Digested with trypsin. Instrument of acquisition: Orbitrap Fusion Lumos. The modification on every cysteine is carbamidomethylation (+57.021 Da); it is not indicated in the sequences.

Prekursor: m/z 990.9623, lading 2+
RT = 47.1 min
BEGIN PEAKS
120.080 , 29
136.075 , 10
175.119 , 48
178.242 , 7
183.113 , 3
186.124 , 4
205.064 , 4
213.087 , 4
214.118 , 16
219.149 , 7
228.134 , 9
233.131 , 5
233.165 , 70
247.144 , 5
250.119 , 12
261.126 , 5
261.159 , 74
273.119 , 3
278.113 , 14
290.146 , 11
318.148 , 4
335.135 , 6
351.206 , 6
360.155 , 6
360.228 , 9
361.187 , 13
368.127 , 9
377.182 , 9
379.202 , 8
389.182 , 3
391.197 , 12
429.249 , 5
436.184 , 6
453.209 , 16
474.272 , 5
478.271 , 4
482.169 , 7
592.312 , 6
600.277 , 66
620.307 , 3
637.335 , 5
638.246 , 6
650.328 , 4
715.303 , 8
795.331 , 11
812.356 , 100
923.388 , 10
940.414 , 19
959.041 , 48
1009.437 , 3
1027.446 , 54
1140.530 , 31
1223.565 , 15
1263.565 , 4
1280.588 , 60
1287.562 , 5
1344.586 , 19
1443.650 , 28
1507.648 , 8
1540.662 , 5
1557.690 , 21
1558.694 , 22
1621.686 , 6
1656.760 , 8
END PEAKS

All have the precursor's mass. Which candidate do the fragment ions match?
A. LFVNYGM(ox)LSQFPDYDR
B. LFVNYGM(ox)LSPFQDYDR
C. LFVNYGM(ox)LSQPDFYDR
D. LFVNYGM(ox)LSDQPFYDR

Option: C; peptide: LFVNYGM(ox)LSQPDFYDR. b and y ions with a match: 15 for A, 14 for B, 17 for C and 15 for D.

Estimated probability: 99%
Peak assignments: y1 (175.119), y2 (290.146), y3 (453.209), y4 (600.277), y5 (715.303), y6 (812.356), y7 (940.414), y8 (1027.446), y9 (1140.530), y10 (1287.562), y11 (1344.586), y12 (1507.648), y13 (1621.686), b2 (261.159), b3 (360.228), b4 (474.272), b5 (637.335), y2-NH3 (273.119), y3-NH3 (436.184), y6-NH3 (795.331), y7-NH3 (923.388), y8-H2O (1009.437), y10-CH4SO (1223.565), y11-CH4SO (1280.588), y12-CH4SO (1443.650), y13-CH4SO (1557.690), y14-CH4SO (1656.760), b5-NH3 (620.307), a2 (233.165), int. VN-CO (186.124), int. GM(ox) (205.064), int. PD (213.087), int. VN (214.118), int. FV-CO (219.149), int. M(ox)L-CO (233.131), int. FV (247.144), int. NY-CO (250.119), int. M(ox)L (261.126), int. NY (278.113), int. GM(ox)L (318.148), int. NYG (335.135), int. PDF (360.155), int. FVN (361.187), int. YGM(ox) (368.127), int. VNY (377.182), int. NYGM(ox) (482.169), int. PDFYD (638.246), F immonium (120.080), Y immonium (136.075), y13-CH4SO isotope (1558.694)